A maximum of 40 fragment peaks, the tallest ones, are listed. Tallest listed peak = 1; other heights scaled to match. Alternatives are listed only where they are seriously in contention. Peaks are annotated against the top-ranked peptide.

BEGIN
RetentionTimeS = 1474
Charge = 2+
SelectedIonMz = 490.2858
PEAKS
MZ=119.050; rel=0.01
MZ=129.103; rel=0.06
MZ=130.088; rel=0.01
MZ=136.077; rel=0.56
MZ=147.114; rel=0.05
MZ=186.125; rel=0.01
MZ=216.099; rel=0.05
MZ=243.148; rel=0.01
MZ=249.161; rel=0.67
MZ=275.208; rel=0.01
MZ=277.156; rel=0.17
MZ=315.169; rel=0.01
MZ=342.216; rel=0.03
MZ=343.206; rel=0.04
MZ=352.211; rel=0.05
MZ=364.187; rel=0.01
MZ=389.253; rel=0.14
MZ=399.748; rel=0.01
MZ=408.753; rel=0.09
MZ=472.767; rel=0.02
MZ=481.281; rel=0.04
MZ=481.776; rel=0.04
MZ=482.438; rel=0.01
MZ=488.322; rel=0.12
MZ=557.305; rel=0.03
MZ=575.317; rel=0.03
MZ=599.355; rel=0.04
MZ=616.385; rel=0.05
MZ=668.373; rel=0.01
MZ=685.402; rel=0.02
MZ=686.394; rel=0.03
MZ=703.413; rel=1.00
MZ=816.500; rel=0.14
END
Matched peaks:
129.103	y1-H2O
130.088	y1-NH3
136.077	imm Y
147.114	y1
186.125	internal-GK
216.099	internal-SQ
243.148	internal-GGK
249.161	a2
275.208	y2
277.156	b2
315.169	internal-SQV
342.216	internal-VGGK
343.206	y7-H2O++
352.211	y7++
364.187	b3
389.253	y4
399.748	y8-H2O++
408.753	y8++
481.281	precursor-H2O++
481.776	precursor-NH3++
488.322	y5
599.355	y6-NH3
616.385	y6
685.402	y7-H2O
686.394	y7-NH3
703.413	y7
816.500	y8
ID: YLSQVGGKK - 99%
PTMs: none
Formula: C44H74N12O13
Backbone bonds with an ion: 7 of 8
Residues the ladder does not order: none

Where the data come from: This sample is of Homo sapiens origin. Note that fragmentation was by HCD.